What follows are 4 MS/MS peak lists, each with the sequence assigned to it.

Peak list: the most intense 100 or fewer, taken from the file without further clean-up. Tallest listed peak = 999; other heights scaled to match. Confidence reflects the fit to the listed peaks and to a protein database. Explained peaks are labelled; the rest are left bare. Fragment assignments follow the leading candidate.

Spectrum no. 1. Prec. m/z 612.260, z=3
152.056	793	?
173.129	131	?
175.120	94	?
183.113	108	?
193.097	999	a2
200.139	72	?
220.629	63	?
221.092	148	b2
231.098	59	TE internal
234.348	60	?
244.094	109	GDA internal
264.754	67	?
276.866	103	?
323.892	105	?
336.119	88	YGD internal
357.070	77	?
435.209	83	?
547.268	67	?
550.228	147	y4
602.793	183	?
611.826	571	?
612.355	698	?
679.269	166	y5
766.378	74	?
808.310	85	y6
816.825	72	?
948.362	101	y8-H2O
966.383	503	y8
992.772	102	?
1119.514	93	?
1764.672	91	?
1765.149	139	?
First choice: GYYGDALQGTEEDC(cam)QK isolated at M+1
Probability correct: 0.90
Protein match: Laminin-like protein lam-2 (lam-2, Q18823); Location: 769-784

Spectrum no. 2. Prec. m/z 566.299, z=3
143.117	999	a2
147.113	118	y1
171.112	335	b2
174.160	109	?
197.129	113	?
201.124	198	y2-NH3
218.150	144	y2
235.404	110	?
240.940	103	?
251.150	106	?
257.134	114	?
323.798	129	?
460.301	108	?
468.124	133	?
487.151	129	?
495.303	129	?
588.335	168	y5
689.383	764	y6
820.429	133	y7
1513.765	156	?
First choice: AVQGLGFTTMTEIQAK isolated at M+2
Probability correct: 0.90
Protein match: ATP-dependent RNA helicase (B0511.6, O61815); Location: 82-97

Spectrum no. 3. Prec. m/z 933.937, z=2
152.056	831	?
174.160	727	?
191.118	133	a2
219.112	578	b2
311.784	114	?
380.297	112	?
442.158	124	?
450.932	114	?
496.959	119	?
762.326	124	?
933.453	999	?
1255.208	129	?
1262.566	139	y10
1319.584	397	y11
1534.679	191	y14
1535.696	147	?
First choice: AFISGAGTSNNYFVMMR isolated at M+1
Probability correct: 0.90
Protein match: Isobutyryl-CoA dehydrogenase, mitochondrial (acdh-9, Q95YB2); Location: 176-192

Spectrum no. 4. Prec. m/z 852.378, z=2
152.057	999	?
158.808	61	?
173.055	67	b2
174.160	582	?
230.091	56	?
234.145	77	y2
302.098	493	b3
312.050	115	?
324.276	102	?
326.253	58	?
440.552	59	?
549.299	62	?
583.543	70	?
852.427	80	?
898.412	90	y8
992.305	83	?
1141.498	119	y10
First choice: DGELFDQSFDSVESK isolated at M+1
Probability correct: 0.90
Protein match: TPR_REGION domain-containing protein (ttc-17, Q22554); Location: 380-394

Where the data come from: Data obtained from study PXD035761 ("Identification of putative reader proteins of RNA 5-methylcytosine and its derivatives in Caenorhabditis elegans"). Sample origin: Caenorhabditis elegans. Protein digestion was performed with trypsin. The mass spectrometer was Q Exactive. These are deconvoluted peaks, so an ion of higher charge, the precursor included, can appear at its 1+ m/z.